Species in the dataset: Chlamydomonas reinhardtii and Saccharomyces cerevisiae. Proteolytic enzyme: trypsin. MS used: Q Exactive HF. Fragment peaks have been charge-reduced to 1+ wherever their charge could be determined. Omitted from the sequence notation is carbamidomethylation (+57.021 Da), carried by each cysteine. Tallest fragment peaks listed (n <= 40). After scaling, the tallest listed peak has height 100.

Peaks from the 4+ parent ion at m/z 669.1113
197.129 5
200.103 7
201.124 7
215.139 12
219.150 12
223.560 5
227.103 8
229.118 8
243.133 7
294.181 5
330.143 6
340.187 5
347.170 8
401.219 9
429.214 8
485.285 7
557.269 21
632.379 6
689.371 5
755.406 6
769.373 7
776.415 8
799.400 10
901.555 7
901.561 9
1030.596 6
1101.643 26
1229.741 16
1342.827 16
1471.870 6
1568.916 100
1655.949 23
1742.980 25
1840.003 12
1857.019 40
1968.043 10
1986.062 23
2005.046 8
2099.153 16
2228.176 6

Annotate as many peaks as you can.
y2 at 294.181 | y5 at 632.379 | y7 at 901.561 | y8 at 1030.596 | y9 at 1101.643 | y10 at 1229.741 | y11 at 1342.827 | y12 at 1471.870 | y13 at 1568.916 | y14 at 1655.949 | y15 at 1742.980 | y16 at 1857.019 | y17 at 1986.062 | y18 at 2099.153 | y19 at 2228.176 | y20+++ at 776.415 | b2 at 200.103 | b3 at 347.170 | y16-NH3 at 1840.003 | y17-H2O at 1968.043 | b3-NH3 at 330.143 | b4-NH3 at 429.214 | b5-H2O at 557.269 | b7-H2O at 799.400 | int VE-CO at 201.124 | int EL-CO at 215.139 | int PE at 227.103 | int VE at 229.118 | int EL at 243.133 | int PEL at 340.187

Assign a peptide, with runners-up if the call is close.
QAFVELENSSPELKAELRPLQFK
Conf.: secure

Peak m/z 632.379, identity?
m/z: 632.379 | Ion: y5 | Description: the last 5 residues (PLQFK), charge 1+

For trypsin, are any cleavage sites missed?
1: after K14.

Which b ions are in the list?
b2 and b3.